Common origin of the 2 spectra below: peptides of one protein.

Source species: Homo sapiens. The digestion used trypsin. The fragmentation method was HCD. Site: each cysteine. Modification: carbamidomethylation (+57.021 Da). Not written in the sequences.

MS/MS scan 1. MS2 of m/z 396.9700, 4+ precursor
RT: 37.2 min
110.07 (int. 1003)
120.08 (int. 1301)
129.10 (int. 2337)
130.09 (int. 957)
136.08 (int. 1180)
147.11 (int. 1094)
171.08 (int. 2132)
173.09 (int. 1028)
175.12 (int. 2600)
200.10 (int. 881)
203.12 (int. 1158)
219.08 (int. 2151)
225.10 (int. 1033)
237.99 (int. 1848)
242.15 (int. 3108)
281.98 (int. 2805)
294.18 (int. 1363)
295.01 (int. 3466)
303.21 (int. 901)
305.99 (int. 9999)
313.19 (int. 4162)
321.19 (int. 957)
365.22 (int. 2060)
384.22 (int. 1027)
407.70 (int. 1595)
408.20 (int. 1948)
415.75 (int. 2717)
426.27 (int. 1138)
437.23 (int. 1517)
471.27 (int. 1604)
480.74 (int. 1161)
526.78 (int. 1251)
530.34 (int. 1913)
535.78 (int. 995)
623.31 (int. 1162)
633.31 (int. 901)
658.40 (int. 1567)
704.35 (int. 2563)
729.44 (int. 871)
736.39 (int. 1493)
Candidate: IQALAEETAQNLKR - good, 90%
Peak identities: 175.12 = y1 | 242.15 = b2 | 303.21 = y2 | 313.19 = b3 | 321.19 = y5-NH3++ | 365.22 = y6++ | 384.22 = internal QALA | 415.75 = y7++ | 426.27 = b4 | 471.27 = y8-H2O++ | 530.34 = y4 | 535.78 = y9-H2O++ | 658.40 = y5 | 729.44 = y6

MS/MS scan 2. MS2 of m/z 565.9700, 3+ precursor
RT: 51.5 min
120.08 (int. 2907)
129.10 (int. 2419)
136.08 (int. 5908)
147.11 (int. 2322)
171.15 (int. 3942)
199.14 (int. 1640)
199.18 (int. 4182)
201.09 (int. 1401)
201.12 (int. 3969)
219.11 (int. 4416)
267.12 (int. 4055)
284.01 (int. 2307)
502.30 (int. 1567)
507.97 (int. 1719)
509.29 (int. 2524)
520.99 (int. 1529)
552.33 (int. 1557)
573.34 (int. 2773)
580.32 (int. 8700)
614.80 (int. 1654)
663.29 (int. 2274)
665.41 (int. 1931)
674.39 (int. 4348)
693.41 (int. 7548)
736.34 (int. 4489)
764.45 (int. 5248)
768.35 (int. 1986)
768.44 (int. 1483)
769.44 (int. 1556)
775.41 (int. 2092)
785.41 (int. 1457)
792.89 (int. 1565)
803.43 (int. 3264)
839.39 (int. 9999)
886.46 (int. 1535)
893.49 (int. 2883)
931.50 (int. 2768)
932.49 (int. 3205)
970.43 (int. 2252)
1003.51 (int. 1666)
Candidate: (pyro)-QRIQALAEETAQNLK - good, 90%
Peak identities: 129.10 = y1-H2O | 147.11 = y1 | 502.30 = y4 | 509.29 = b4 | 552.33 = a5 | 573.34 = y5 | 580.32 = b5 | 665.41 = a6 | 674.39 = y6 | 693.41 = b6 | 764.45 = b7 | 785.41 = y7-H2O | 803.43 = y7 | 893.49 = b8 | 1003.51 = y9

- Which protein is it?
  Exocyst complex component 8 (EXOC8, Q8IYI6).

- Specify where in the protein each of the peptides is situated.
  QRIQALAEETAQNLK (46-60), IQALAEETAQNLKR (48-61).

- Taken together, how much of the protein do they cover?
  Of the 725 residues in the protein, the peptides cover 16, or 2%.